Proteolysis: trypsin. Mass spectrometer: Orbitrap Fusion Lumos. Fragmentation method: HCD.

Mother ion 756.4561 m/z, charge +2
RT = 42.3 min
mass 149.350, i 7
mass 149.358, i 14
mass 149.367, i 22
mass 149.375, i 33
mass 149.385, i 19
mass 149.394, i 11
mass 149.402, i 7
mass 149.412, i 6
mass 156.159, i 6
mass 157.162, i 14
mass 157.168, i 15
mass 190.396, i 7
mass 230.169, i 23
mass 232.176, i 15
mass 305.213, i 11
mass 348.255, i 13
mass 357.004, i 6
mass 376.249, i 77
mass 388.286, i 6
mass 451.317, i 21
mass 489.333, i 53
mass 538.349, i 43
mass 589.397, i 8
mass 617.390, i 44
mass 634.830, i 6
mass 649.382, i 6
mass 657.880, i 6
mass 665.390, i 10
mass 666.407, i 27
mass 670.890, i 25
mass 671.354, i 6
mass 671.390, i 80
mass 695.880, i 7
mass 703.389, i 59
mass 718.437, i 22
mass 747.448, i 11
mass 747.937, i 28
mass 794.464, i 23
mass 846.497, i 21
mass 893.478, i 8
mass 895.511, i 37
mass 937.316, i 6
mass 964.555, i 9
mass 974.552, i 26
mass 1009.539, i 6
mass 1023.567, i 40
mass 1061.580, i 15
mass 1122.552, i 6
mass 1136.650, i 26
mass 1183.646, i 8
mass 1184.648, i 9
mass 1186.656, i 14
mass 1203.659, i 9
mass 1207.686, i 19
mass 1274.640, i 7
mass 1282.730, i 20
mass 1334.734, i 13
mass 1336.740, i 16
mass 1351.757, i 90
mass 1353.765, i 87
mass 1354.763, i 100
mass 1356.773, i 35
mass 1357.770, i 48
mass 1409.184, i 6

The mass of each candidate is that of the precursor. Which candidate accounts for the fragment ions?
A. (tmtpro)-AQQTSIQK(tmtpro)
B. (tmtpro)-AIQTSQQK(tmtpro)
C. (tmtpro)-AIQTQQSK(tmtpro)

C. Tally of matched b and y ions: 4 for A, 10 for B and 14 for C.

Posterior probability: 99%
Fragment annotation: whole tag (305.21), a1 (348.26), b1 (376.25), y1 (451.32), b2 (489.33), y2 (538.35), a3 (589.40), b3 (617.39), y3-NH3 (649.38), y3 (666.41), b4 (718.44), parent-H2O^2 (747.45), parent-NH3^2 (747.94), y4 (794.46), b5 (846.50), y5 (895.51), b6 (974.55), y6 (1023.57), b7 (1061.58), y7 (1136.65)